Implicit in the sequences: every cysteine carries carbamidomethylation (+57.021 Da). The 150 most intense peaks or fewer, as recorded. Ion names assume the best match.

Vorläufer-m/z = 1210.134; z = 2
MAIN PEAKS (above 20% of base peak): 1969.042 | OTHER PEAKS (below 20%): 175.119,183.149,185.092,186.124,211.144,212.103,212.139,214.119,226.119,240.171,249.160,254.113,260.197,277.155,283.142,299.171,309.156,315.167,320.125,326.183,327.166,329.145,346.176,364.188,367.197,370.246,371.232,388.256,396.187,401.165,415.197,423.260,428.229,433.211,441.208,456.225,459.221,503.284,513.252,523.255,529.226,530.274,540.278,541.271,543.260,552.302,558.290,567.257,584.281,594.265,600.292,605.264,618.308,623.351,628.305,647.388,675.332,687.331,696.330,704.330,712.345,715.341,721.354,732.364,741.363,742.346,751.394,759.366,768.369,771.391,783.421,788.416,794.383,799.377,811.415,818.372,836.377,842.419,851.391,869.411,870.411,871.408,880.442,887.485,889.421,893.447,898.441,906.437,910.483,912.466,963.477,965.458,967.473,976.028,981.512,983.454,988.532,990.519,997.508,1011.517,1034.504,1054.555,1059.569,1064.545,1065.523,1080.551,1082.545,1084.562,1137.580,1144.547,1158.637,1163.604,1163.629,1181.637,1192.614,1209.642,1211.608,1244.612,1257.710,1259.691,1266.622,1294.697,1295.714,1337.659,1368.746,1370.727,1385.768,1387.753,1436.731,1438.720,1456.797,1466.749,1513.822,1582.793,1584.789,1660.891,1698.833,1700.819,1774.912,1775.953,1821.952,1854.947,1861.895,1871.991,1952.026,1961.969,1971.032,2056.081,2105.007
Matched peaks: 185.092 [int SP]; 212.103 [int PN]; 249.160 [a2]; 260.197 [y2]; 277.155 [b2]; 299.171 [int AQV]; 309.156 [int PPN]; 346.176 [b3-H2O]; 364.188 [b3]; 370.246 [y3-H2O]; 371.232 [y3-NH3]; 388.256 [y3]; 396.187 [int SPPN]; 401.165 [int LGDD]; 433.211 [b4-H2O]; 456.225 [int PPNF]; 503.284 [y4]; 584.281 [int PPNFGA]; 618.308 [y5]; 675.332 [y6]; 741.363 [b7-H2O]; 742.346 [b7-NH3]; 759.366 [b7]; 771.391 [y7-NH3]; 788.416 [y7]; 887.485 [y8]; 906.437 [b8]; 976.028 [y19-H2O++]; 988.532 [y9]; 1034.504 [b10]; 1059.569 [y10]; 1144.547 [b11-H2O]; 1158.637 [y11]; 1257.710 [y12]; 1368.746 [y13-NH3]; 1385.768 [y13]; 1456.797 [y14]; 1513.822 [y15]; 1660.891 [y16]; 1854.947 [y18-NH3]; 1871.991 [y18]; 1952.026 [y19-NH3]; 1969.042 [y19]; 2056.081 [y20]
Top candidate: IYSSPPNFGAQVVATVLGDDQLK
Probability correct: 99%
Mods: none
Formula: C109H171N27O35
Bond coverage: 19 of 22
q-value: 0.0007
Protein: Aminotransferase (tyrB, A0A7H8UA47)
Measured neutral mass: 2418.253 Da

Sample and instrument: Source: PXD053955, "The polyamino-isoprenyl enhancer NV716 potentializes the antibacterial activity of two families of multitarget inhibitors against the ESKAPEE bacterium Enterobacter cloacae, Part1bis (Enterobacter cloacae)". Sample from Enterobacter cloacae. The sample: strain: ATCC 23355; material: cell lysate; extract: streptavidin enrichment of click-labelled proteins. Digestion was done with trypsin. The data come from Q Exactive Plus. These are deconvoluted peaks, so an ion of higher charge, the precursor included, can appear at its 1+ m/z.